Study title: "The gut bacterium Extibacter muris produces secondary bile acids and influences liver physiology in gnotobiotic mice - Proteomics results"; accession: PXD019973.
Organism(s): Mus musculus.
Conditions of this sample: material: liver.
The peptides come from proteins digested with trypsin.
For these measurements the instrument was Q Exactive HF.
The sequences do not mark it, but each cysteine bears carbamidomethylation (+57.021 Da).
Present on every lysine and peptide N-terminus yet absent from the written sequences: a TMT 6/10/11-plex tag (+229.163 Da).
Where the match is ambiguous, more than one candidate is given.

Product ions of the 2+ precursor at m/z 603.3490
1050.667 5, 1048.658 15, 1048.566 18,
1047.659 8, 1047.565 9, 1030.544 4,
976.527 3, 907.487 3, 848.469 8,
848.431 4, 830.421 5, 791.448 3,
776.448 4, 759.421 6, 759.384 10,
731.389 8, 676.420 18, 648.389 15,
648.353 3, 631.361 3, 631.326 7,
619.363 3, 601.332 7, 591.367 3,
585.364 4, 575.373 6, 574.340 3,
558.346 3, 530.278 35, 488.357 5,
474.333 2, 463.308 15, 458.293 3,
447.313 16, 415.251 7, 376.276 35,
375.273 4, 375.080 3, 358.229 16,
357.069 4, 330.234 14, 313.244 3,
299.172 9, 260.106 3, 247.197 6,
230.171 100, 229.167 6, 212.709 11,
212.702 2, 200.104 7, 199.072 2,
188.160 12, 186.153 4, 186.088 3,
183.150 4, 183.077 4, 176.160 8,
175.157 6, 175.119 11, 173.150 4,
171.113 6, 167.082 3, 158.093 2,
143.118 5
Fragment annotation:
y1	376.28
y2	447.31
y3	575.37
y4	676.42
y5	791.45
y6	848.47
b1	358.23
b2	415.25
b3	530.28
b4	631.33
b5	759.38
b6	830.42
y3-NH3	558.35
a1	330.23
a5	731.39
intact tag	230.17
Proposed peptide: QGDTQAK (0.99)
Modifications: only the fixed ones
Elemental formula: C45[13C]8H90N12[15N]2O17
Error: +1.4 ppm
Explained intensity: 51%
Bond coverage: 6 of 6
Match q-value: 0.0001
Source protein: Hepatocyte growth factor-regulated tyrosine kinase substrate (Hgs, Q99LI8)
Order not fixed by the main ion series: none